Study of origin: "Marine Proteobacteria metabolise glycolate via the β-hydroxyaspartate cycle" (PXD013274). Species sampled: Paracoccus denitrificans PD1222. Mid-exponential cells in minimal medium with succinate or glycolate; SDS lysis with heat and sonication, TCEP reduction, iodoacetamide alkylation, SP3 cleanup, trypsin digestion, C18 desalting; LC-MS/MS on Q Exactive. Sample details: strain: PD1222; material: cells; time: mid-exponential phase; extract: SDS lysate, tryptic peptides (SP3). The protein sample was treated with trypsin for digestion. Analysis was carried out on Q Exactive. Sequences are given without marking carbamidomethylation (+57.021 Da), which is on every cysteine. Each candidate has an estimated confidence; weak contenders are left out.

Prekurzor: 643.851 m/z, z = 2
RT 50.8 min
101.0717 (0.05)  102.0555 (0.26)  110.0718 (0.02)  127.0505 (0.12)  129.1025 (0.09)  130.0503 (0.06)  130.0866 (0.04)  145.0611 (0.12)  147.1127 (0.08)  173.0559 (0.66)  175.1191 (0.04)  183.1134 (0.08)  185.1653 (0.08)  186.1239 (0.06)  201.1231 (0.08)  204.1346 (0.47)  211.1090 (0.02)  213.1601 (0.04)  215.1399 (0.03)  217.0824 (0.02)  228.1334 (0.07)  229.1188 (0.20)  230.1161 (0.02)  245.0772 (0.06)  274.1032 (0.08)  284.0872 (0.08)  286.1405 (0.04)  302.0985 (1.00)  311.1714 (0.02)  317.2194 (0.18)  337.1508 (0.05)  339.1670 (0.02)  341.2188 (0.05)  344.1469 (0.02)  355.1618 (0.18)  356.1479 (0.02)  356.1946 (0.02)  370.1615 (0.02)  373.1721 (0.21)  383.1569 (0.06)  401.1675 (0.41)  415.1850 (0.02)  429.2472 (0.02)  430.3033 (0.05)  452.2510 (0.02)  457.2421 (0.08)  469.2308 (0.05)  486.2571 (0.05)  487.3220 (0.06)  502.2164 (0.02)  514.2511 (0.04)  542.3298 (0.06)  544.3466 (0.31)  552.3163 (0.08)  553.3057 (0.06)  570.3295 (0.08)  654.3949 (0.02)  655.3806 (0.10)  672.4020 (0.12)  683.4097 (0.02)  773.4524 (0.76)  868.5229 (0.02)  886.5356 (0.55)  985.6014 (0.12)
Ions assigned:
- y1, 147.1127
- y2, 204.1346
- y3, 317.2194
- y4, 430.3033
- y5, 487.3220
- y6, 544.3466
- y7, 672.4020
- y8, 773.4524
- y9, 886.5356
- y10, 985.6014
- b2, 173.0559
- b3, 302.0985
- b4, 401.1675
- b5, 514.2511
- y1-H2O, 129.1025
- y1-NH3, 130.0866
- y2-H2O, 186.1239
- y7-NH3, 655.3806
- y9-H2O, 868.5229
- b3-H2O, 284.0872
- b4-H2O, 383.1569
- a2, 145.0611
- a3, 274.1032
- a4, 373.1721
- a5, 486.2571
- VI-CO internal, 185.1653
- EV-CO internal, 201.1231
- EV-H2O internal, 211.1090
- VI internal, 213.1601
- IT internal, 215.1399
- DE-CO internal, 217.0824
- GGL internal, 228.1334
- EV internal, 229.1188
- TQ internal, 230.1161
- DE internal, 245.0772
- GGLI internal, 341.2188
- DEV internal, 344.1469
- QGGL internal, 356.1946
- Imm-Q, 101.0717
- Imm-E, 102.0555
Likeliest peptide: GDEVITQGGLIGK (confidence 99%)
Theoretical neutral mass: 1285.6878 Da
Intensity explained: 85%
Backbone bonds with an ion: 11 of 12
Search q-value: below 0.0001
Observed mass: 1285.687 Da
Residues the ladder does not order: G1-D2